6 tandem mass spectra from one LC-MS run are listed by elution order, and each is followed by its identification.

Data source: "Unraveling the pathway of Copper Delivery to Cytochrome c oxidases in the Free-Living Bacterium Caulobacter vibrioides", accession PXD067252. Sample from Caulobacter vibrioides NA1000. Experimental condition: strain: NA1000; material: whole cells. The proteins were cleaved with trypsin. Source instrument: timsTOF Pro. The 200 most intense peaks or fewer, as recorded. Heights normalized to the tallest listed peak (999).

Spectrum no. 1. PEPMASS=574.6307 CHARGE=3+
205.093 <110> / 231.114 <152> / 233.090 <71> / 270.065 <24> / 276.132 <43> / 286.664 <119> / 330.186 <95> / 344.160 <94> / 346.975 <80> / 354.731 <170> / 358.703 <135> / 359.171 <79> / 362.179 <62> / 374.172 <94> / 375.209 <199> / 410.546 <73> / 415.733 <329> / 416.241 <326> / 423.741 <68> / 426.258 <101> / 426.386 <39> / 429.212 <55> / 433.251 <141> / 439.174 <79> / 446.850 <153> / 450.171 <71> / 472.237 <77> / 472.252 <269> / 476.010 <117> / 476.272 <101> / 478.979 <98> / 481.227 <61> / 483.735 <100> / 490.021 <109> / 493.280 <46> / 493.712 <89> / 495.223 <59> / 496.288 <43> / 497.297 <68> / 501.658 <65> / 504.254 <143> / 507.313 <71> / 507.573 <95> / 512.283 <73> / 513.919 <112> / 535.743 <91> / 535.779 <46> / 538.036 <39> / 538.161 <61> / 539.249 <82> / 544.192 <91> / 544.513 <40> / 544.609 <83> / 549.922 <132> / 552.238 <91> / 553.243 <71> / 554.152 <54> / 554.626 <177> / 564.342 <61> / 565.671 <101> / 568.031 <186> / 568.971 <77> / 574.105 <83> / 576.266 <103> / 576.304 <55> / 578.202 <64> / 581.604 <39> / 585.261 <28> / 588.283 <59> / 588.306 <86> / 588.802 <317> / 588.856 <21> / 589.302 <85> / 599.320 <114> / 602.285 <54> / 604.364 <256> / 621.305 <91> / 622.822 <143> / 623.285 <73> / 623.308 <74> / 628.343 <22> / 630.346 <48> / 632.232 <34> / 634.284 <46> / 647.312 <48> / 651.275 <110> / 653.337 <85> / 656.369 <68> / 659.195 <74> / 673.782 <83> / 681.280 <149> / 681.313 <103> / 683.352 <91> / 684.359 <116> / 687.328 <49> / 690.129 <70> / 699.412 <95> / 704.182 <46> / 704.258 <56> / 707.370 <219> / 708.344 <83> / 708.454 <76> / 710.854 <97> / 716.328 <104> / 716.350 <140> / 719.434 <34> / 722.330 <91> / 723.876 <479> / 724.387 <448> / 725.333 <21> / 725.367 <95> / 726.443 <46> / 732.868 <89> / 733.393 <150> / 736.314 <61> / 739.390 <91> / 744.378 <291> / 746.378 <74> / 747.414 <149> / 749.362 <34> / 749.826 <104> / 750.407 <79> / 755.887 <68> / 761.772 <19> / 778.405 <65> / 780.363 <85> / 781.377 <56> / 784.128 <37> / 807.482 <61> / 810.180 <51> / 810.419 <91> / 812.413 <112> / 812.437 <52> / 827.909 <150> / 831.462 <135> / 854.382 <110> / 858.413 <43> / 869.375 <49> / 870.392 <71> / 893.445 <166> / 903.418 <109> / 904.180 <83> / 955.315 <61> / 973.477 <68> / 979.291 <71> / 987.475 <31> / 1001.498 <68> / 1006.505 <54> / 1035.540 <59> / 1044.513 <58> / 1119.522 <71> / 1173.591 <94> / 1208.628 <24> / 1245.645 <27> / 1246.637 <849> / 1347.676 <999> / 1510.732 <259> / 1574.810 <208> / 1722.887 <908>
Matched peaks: y10++ 588.306; y11 1246.637; y12 1347.676; y13++ 723.876; y15 1574.810; b2 205.093; b3 276.132; b4 375.209; b8 733.393; y4-NH3 429.212; y7-NH3 812.437; y9-H2O++ 535.779; y14-H2O++ 750.407
Sequence: FGAVTASVC[Carbamidomethyl]NLRPSSR
Certainty: 0.90
Theoretical neutral mass: 1720.8679 Da; Precursor error: +1.4 ppm; Protein: GMC family oxidoreductase (CCNA_01337, A0A0H3C713)

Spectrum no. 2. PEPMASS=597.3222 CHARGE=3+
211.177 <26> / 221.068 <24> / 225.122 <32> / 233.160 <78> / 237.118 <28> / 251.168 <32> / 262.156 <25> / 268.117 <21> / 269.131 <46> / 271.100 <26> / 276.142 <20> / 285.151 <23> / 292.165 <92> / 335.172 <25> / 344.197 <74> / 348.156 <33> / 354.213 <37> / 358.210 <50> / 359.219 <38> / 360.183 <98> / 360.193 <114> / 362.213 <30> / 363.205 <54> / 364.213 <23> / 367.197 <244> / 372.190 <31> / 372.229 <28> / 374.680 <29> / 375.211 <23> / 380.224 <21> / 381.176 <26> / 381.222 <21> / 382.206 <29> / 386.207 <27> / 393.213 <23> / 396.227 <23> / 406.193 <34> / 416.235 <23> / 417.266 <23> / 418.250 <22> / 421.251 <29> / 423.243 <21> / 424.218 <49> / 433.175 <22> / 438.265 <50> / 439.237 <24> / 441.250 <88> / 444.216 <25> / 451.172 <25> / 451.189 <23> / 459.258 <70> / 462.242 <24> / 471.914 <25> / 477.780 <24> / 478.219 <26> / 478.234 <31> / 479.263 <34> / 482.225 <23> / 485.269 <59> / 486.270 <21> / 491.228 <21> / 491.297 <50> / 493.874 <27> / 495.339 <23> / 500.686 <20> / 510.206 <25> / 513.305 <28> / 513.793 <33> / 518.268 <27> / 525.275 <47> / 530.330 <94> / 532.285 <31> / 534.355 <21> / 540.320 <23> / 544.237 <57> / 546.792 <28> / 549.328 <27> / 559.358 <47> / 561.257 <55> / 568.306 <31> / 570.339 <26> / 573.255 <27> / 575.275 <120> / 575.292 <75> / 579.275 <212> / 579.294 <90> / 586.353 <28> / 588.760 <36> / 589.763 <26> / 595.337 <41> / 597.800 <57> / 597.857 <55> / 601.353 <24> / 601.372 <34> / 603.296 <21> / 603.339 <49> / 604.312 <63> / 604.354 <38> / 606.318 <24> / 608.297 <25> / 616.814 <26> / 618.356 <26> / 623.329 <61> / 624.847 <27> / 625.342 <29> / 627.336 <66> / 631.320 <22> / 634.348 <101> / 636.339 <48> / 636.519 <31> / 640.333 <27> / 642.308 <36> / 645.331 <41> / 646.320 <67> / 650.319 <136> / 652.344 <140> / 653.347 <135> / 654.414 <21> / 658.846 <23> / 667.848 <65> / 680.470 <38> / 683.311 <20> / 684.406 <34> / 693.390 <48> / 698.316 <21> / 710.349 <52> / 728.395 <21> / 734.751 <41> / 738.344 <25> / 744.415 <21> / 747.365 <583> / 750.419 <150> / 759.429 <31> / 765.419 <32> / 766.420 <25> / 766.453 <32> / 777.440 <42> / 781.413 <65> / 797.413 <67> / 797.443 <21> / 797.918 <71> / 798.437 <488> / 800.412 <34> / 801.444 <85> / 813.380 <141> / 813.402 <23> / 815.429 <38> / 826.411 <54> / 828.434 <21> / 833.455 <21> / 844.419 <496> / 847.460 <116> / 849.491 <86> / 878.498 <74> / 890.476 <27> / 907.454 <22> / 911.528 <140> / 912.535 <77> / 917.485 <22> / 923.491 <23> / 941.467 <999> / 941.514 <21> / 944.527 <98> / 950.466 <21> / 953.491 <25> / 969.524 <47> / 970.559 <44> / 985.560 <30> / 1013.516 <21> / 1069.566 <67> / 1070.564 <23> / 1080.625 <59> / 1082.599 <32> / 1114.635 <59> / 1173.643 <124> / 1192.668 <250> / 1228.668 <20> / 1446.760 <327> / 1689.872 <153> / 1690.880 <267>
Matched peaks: y3 367.197; y4 482.225; y5 579.275; y6 650.319; y7 747.365; y8 844.419; y9 941.467; y10 1069.566; y11++ 616.814; y13 1446.760; y14++ 797.413; y15 1690.880; b3 344.197; b7 849.491; y8-H2O 826.411; b5-H2O 540.320; internal YK 292.165; internal PFL 358.210; internal PPPA 363.205; internal PAPD 381.176; internal TYK 393.213; internal PFLT 459.258; internal YKPP 486.270; internal PAPDY 544.237; internal PFLTYK 750.419; y14++ M+1 797.918; y10 M+1 1070.564
Sequence: VPFLTYKPPPAPDYGK
Certainty: 0.99
Theoretical neutral mass: 1788.9451 Da; Precursor error: -0.2 ppm; Protein: DUF3089 domain-containing protein (CCNA_01500, A0A0H3C6S2)

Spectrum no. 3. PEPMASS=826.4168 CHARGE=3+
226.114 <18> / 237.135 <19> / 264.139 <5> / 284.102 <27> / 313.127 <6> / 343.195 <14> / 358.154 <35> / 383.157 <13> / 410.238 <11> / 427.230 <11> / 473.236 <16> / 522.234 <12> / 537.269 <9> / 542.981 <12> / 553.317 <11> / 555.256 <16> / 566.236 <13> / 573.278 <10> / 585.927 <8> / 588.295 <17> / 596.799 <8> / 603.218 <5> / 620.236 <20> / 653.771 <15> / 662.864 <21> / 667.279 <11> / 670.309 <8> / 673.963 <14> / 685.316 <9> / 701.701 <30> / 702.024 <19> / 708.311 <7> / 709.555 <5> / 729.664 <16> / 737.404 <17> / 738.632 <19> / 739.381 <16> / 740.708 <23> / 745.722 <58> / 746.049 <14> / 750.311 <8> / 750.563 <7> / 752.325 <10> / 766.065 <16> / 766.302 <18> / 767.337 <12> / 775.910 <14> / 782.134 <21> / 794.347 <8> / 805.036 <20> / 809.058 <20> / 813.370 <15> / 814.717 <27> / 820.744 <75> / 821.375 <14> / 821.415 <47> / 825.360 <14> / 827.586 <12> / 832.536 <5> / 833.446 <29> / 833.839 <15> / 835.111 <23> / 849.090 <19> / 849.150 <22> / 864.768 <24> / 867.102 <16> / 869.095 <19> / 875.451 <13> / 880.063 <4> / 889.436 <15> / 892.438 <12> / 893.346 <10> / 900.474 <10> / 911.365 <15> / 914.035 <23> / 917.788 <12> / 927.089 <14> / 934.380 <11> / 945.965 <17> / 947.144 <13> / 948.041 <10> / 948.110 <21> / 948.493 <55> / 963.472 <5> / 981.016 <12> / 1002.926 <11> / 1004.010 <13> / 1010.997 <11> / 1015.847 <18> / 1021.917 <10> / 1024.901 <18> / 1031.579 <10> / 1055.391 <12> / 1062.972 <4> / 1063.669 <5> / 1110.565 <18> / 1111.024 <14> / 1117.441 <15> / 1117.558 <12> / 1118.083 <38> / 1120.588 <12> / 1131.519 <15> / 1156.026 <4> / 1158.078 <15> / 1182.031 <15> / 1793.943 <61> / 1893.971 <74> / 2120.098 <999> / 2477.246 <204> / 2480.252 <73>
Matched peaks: y4 553.317; y6 737.404; y14++ 833.446; y15 1793.943; y18 2120.098; b3 358.154; b5-NH3 566.236; b6-NH3 667.279; parent-NH3+++ 820.744; parent 2477.246
Sequence: GWNPQTQTNPFEALRPSQHLR
Certainty: 0.90
Theoretical neutral mass: 2476.2360 Da; Precursor error: -3.0 ppm; Protein: Metallo-beta-lactamase protein (CCNA_00854, A0A0H3C7Z2)

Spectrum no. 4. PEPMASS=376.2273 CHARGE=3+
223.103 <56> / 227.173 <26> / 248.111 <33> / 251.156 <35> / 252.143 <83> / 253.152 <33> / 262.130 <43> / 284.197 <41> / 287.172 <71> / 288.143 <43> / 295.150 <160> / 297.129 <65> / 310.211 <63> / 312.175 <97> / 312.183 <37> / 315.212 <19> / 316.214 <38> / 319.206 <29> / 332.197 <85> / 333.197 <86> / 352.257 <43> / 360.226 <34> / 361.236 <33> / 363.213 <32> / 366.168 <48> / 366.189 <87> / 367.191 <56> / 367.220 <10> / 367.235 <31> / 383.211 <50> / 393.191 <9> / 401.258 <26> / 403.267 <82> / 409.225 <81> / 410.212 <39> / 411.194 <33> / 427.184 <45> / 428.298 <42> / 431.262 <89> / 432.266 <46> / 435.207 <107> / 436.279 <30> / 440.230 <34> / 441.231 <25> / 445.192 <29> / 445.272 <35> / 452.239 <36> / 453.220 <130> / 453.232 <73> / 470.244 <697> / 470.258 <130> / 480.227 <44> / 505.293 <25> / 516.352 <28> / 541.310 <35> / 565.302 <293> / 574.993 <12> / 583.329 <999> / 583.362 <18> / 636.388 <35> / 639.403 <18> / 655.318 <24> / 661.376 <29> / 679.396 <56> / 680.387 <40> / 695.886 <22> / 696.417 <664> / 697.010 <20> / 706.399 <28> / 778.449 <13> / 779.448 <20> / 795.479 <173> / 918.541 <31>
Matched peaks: y2 312.175; y3 383.211; y4 470.244; y5 583.329; y6 696.417; y7 795.479; b3 332.197; b4 431.262; y2-NH3 295.150; y3-NH3 366.189; y4-H2O 452.239; y4-NH3 453.220; y6-NH3 679.396; y7-NH3 778.449; a4 403.267; internal LL 227.173; internal ALV 284.197; b4 M+1 432.266
Sequence: FALVLLSAHR
Certainty: 0.99
Theoretical neutral mass: 1125.6659 Da; Precursor error: -5.1 ppm; Protein: DNA-directed RNA polymerase subunit omega (rpoZ, B8H618)

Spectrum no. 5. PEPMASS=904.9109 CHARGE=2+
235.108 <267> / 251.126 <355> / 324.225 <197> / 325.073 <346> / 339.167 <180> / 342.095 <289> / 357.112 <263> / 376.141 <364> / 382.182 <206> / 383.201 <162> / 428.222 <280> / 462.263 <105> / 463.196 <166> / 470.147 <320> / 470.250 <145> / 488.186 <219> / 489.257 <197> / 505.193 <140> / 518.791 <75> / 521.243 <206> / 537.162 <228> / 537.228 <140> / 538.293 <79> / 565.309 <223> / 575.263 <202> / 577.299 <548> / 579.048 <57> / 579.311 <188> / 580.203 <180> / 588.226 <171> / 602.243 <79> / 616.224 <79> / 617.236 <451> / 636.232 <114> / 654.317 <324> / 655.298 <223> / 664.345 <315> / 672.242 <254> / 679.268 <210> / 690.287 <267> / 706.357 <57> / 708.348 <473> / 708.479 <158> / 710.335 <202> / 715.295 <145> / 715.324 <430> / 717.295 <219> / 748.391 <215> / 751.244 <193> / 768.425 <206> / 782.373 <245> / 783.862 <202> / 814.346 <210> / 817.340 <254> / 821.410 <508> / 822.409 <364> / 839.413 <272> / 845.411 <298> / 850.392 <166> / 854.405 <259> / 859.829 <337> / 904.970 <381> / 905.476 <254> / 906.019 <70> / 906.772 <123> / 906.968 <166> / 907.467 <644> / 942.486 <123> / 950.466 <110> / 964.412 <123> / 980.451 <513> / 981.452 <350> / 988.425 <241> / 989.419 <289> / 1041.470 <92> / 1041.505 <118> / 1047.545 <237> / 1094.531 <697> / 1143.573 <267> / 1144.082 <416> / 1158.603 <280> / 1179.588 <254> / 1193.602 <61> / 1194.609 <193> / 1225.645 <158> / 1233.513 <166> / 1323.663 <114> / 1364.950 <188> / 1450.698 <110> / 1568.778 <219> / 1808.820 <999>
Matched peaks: y4 462.263; y5 577.299; y6 708.348; y7 821.410; y9 1094.531; y10 1193.602; y12 1450.698; b5 616.224; b6 715.295; y8-NH3 964.412; b3-NH3 342.095; b4-NH3 470.147; a5 588.226; parent 1808.820; y7 M+1 822.409
Sequence: DQDQEVLC[Carbamidomethyl]LMDSVTR
Certainty: 0.99
Theoretical neutral mass: 1807.8080 Da; Precursor error: -0.4 ppm; Protein: Flagellum-specific ATP synthase (fliI, B8H363)

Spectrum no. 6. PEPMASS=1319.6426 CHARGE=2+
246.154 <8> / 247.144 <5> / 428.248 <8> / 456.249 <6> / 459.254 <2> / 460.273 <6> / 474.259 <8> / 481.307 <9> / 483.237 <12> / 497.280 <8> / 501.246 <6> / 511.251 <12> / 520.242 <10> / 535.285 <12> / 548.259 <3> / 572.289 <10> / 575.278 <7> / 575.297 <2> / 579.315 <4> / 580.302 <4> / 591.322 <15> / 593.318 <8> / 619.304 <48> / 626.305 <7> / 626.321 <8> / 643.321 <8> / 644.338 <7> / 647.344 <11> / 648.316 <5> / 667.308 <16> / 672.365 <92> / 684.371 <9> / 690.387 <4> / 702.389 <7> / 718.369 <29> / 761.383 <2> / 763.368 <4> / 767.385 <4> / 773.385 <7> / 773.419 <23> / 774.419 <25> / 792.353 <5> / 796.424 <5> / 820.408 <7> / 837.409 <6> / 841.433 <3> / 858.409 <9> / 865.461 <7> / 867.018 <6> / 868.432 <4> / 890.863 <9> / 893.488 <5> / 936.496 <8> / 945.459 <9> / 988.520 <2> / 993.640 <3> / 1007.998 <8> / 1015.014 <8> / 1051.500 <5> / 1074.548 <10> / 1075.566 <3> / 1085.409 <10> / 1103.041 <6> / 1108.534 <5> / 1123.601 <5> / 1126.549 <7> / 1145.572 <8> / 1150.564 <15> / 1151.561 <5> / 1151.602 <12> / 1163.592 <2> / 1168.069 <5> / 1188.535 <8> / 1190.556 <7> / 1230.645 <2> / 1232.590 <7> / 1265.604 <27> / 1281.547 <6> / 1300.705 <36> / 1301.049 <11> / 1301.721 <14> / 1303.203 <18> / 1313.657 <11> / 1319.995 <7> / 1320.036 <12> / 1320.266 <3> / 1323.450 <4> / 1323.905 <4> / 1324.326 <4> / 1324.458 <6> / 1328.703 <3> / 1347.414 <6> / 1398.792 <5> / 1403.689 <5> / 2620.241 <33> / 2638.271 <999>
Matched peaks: y2 246.154; y6 672.365; y7 773.419; y10 1074.548; b5 520.242; b6 619.304; b7 718.369; b10 1051.500; b11 1150.564; b12 1265.604; b11 M+1 1151.561
Sequence: YVGAEVVFADVDPDSGLMTPDTLAR
Certainty: 0.90
Theoretical neutral mass: 2637.2632 Da; Precursor error: +2.8 ppm; Protein: WecE-family cell wall biogenesis enzyme (CCNA_00234, A0A0H3C5G4)